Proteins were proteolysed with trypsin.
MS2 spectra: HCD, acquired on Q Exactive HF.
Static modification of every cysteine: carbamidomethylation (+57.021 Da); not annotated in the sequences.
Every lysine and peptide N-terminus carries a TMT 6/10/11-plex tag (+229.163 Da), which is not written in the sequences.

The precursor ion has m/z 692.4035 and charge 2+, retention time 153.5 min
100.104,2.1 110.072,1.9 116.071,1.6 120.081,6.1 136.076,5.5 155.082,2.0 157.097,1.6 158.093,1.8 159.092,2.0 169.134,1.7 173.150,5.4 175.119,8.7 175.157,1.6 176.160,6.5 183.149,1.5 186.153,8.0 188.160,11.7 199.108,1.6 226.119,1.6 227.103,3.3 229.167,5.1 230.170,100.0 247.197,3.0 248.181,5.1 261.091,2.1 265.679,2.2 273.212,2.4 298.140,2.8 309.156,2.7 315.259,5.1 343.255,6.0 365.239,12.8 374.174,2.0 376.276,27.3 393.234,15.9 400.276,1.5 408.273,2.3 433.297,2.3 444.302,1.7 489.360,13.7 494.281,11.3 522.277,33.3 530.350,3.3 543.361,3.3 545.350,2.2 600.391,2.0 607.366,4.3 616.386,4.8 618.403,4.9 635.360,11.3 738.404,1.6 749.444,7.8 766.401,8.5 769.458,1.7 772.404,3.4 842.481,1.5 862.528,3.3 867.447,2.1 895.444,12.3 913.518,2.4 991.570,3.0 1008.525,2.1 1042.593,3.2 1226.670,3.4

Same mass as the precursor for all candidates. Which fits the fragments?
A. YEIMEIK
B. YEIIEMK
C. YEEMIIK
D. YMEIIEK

Option A, YEIMEIK. Matches (b and y ions) = 12 for A, 8 for B, 8 for C and 6 for D.

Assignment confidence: 99%
Marked peaks: 376.28 -> y1, 489.36 -> y2, 618.40 -> y3, 749.44 -> y4, 862.53 -> y5, 991.57 -> y6, 393.23 -> b1, 522.28 -> b2, 635.36 -> b3, 766.40 -> b4, 895.44 -> b5, 1008.53 -> b6, 600.39 -> y3-H2O, 365.24 -> a1, 494.28 -> a2, 607.37 -> a3, 738.40 -> a4, 867.45 -> a5, 261.09 -> internal ME, 374.17 -> internal EIM, 136.08 -> Imm-Y, 230.17 -> cleaved tag
Probable second peptide in the scan: ITTAPEALLAR/2 at m/z 692.92, with 175.12 -> y1, 444.30 -> b2, 543.36 -> y5, 545.35 -> b3, 616.39 -> b4, 769.46 -> y7, 842.48 -> b6, 913.52 -> b7, 1042.59 -> y10